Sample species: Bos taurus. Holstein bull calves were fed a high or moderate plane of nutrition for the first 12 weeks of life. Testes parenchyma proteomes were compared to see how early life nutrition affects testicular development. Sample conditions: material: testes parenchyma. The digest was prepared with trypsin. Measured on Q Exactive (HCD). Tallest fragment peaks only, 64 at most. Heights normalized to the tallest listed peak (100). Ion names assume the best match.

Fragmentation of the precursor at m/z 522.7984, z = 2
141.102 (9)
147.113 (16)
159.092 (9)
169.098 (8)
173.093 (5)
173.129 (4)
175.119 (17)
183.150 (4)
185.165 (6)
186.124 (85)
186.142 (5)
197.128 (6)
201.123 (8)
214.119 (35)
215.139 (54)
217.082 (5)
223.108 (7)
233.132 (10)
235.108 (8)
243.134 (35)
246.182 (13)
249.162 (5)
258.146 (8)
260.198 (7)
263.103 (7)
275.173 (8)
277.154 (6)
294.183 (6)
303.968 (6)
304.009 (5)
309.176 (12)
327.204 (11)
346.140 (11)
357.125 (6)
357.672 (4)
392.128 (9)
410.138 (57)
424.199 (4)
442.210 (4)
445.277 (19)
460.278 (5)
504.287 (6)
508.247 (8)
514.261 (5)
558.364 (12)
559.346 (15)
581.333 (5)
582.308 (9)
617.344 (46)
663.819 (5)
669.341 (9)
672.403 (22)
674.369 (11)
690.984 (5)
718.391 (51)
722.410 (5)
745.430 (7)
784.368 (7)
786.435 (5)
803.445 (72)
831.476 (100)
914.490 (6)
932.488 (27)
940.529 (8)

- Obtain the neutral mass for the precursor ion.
  1043.582 Da, calculated as (m/z − 1.00728) × 2.

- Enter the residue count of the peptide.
  A total of 9 residues.

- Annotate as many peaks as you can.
  y1 175.119 | y5 617.344 | y5^2 309.176 | y6 718.391 | y7 831.476 | b2 214.119 | b3 327.204 | a2 186.124

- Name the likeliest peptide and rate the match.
  NVITPLMTR (highly likely, 95%)

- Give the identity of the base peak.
  Identity of m/z 831.476: y7 - the last 7 residues (ITPLMTR), charge 1+.